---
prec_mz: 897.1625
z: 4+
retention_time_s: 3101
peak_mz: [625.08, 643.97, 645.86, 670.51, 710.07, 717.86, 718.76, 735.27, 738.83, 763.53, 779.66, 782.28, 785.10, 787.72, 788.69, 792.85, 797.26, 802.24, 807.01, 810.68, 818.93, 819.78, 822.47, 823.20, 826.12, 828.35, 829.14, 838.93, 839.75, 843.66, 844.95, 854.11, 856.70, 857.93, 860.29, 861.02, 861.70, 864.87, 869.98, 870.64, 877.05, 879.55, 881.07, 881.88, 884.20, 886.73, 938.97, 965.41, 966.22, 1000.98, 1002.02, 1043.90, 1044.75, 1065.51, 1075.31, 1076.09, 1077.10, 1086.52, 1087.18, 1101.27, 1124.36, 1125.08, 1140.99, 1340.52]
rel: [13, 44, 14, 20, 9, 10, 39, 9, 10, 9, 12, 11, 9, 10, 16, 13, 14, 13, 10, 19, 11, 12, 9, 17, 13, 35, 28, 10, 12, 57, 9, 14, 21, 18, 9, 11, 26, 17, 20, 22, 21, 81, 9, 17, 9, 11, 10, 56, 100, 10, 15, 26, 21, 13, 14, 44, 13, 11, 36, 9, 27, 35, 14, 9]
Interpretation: TLLEGEESRM[+15.9949]SGEC[+45.9877]APNVSVSVSTSHTTISGGGSR at M+1
Estimated confidence: 35%
Could also be: other, 65%
Observed mass: 3584.621 Da (M+1 peak)
Annotated peaks:
m/z 810.68: y17^2+
m/z 965.41: y20^2+
m/z 643.97: y20^3+
m/z 1000.98: y21^2+
m/z 718.76: b13^2+
m/z 792.85: b14^2+
m/z 828.35: b15^2+
m/z 877.05: b16^2+

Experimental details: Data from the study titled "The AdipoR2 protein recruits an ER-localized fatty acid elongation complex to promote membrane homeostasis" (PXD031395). Organisms in this study: Caenorhabditis elegans and Homo sapiens. Conditions of this sample: material: whole worms; genotype: HA::PAQR-2 (endogenous tag); extract: anti-HA immunoprecipitate; method: Orbitrap Fusion, CID ion trap. Digestion protease: trypsin. Fragmentation = CID. Fragments were measured at unit resolution, so match them within 0.5 m/z.